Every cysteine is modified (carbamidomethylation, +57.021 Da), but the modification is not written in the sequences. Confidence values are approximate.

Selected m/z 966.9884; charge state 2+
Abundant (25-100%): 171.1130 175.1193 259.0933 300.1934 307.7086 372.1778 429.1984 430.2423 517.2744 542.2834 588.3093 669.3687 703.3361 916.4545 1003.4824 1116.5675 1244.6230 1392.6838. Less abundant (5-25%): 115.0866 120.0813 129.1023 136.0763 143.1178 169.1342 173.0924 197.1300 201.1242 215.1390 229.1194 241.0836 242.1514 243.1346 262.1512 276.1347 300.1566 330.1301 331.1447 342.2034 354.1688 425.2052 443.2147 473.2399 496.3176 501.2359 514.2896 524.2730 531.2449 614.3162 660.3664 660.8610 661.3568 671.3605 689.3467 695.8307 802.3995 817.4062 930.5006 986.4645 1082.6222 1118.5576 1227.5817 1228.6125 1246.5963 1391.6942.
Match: AVEELFQLSNVDASPASR (99%)
Formula: C83H133N23O30 | Explained intensity: 68% | Bonds covered: 15 of 17 | Precursor neutral mass: 1931.962 Da
Fragment annotation: imm. F 120.08; a2 143.12; b2 171.11; y1 175.12; int(LS) 201.12; int(EL-CO) 215.14; int(VE) 229.12; int(EE-H2O) 241.08; int(QL) 242.15; int(EL) 243.13; int(EE) 259.09; y2 262.15; int(FQ) 276.13; b3 300.16; int(EEL-H2O) 354.17; int(EEL) 372.18; b4 429.20; y4 430.24; a5 514.29; y5 517.27; b5-H2O 524.27; b5 542.28; y6 588.31; a6 661.36; b6 689.35; y7 703.34; y8 802.40; b7 817.41; y9 916.45; b8 930.50; y10-NH3 986.46; y10 1003.48; y11 1116.57; y12 1244.62; y13 1391.69

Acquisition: Species sampled: Marchantia polymorpha. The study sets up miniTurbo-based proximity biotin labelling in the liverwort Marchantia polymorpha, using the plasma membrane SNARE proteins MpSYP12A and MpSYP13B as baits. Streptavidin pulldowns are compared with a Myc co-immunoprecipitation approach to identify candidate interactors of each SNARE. Proteins were subjected to digestion with trypsin. Mass spectrometer: Q Exactive. Fragmentation method: HCD.